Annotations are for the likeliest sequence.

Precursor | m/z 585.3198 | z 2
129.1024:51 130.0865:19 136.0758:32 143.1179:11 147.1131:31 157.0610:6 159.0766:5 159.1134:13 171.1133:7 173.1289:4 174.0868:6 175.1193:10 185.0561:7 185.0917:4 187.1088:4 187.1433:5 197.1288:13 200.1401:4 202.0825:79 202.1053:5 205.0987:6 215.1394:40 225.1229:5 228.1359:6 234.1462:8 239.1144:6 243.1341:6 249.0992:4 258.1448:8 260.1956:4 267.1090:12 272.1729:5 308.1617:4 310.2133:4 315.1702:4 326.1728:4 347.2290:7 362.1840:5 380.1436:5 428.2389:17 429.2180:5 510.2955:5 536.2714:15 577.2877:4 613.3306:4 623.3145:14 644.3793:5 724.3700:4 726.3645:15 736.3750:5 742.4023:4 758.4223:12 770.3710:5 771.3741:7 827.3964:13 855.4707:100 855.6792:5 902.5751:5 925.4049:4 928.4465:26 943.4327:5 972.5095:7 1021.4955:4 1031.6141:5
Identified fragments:
175.12  y1 +R
644.38  y5
758.42  y6 +N
855.47  y7 +P
428.24  y7++
202.08  b2 +SN
315.17  b3 +I
185.06  b2-NH3
174.09  a2
Peptide call: SNIPNENILR, probability 98%
Formula: C49H84N16O17
Calculated mass: 1168.6200 Da
Precursor error: +4.3 ppm
Intensity explained: 32%
Likely also present: EITGFSPYEK/2 at m/z 585.79, with y1 147.11, b2 243.13, y4 536.27, y6 770.37, y7 827.40, y8 928.45

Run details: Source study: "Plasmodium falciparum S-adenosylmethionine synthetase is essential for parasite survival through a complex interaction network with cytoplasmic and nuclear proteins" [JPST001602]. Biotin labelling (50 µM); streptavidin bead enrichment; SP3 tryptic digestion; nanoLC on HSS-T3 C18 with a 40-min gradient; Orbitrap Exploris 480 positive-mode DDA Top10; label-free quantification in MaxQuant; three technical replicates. Recorded for this sample: organism: Plasmodium falciparum; strain: NF54; extract: streptavidin pull-down of biotinylated proteins; method: nanoLC-MS/MS Orbitrap Exploris 480 DDA positive mode. Enzymatic digestion was performed using trypsin. For these spectra the fragmentation method was HCD.